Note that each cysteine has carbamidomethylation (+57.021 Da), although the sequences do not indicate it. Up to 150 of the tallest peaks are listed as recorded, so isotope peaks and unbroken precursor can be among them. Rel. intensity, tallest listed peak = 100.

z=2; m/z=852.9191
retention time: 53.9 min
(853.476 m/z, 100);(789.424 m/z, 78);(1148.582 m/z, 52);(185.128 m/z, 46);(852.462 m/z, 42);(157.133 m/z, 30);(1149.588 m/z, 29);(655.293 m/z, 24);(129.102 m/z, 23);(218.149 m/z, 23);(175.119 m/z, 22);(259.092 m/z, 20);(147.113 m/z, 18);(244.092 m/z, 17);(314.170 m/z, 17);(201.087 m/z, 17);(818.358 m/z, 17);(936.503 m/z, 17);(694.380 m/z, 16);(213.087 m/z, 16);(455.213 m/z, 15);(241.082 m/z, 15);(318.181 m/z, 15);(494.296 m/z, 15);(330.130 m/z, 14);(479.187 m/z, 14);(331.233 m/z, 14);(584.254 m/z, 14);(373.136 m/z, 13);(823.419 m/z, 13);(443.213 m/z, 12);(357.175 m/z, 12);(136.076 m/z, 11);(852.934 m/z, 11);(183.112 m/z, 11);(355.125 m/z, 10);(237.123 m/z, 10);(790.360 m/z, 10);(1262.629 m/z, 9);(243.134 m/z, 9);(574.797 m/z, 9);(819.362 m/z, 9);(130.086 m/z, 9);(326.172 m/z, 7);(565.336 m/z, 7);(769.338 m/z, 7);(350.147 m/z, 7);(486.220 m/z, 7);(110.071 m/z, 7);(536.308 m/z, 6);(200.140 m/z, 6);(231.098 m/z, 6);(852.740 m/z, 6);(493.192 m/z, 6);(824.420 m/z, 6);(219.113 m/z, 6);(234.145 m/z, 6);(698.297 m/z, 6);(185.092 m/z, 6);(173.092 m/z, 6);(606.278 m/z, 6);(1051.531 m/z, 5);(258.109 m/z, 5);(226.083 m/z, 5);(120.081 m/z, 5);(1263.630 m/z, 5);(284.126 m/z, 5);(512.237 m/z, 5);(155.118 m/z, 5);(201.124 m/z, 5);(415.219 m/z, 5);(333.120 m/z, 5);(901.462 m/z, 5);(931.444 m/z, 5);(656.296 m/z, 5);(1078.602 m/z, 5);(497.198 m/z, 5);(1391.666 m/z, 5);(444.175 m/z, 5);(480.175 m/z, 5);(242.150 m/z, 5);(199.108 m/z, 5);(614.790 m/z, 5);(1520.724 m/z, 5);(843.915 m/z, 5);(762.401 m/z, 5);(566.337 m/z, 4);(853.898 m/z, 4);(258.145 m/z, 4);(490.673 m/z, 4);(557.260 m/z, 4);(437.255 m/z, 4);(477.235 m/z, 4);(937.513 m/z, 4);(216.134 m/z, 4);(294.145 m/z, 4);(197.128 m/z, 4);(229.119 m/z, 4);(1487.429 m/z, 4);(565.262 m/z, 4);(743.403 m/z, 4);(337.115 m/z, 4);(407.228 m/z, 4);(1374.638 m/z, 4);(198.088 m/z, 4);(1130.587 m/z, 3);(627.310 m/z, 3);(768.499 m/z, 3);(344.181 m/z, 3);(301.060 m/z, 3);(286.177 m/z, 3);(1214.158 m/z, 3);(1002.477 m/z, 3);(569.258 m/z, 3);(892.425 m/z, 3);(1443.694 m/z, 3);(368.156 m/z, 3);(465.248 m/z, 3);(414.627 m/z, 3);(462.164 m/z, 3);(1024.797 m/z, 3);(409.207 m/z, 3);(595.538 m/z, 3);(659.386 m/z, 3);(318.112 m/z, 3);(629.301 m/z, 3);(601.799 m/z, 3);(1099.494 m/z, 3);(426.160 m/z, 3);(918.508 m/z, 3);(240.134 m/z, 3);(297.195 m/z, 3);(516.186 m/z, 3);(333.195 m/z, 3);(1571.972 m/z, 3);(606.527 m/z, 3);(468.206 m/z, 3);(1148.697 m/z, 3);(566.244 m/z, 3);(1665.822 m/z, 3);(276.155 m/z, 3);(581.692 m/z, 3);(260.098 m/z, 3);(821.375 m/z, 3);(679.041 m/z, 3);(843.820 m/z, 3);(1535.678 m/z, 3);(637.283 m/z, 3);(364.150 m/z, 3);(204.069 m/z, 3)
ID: LAEENPDLQ[Deamidated]EAYIAK
P(correct): 99%
Molecular formula: C75H117N17O28
Calculated monoisotopic mass: 1703.8254 Da
Mass error: -1.0 ppm
Share of listed intensity explained: 42%
Taxon: Homo sapiens
Precursor neutral mass: 1703.824 Da
Peak identities: y10 = 1148.582 | b2 = 185.128 | a2 = 157.133 | y10 iso1 = 1149.588 | internal PDLQ[Deamidated]EA = 655.293 | y1-H2O = 129.102 | y2 = 218.149 | y1 = 147.113 | b3 = 314.170 | y8 = 936.503 | y6 = 694.380 | internal PDLQ[Deamidated] = 455.213 | y4 = 494.296 | internal AEE = 330.130 | y3 = 331.233 | internal PDLQ[Deamidated]E = 584.254 | internal EEN = 373.136 | y7 = 823.419 | b4 = 443.213 | imm(Y) = 136.076 | internal EEN-H2O = 355.125 | y11 = 1262.629 | y10(2+) = 574.797 | y1-NH3 = 130.086 | internal PDL = 326.172 | y5 = 565.336 | b7 = 769.338 | y2-H2O = 200.140 | internal Q[Deamidated]EAY = 493.192 | y7 iso1 = 824.420 | y9 = 1051.531 | y11 iso1 = 1263.630 | y2-NH3 = 201.124 | a4 = 415.219 | internal PDLQ[Deamidated]EA iso1 = 656.296 | y12 = 1391.666 | internal AEEN = 444.175 | precursor-H2O(2+) = 843.915 | y5 iso1 = 566.337 | b5 = 557.260 | internal EAYI = 477.235 | y8 iso1 = 937.513 | y12-NH3 = 1374.638 | a3 = 286.177 | b6-NH3 = 637.283 | internal EAY = 364.150

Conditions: Sample source (organism): Homo sapiens. Sample conditions: clinical group: histologically normal; time: adult; material: frontal cortex; extract: basic reversed-phase peptide fractionation; method: basic reversed-phase fractionation, LTQ Orbitrap Elite; fraction: 07. Proteins were cut into peptides with trypsin. The technique used to fragment the peptides was HCD.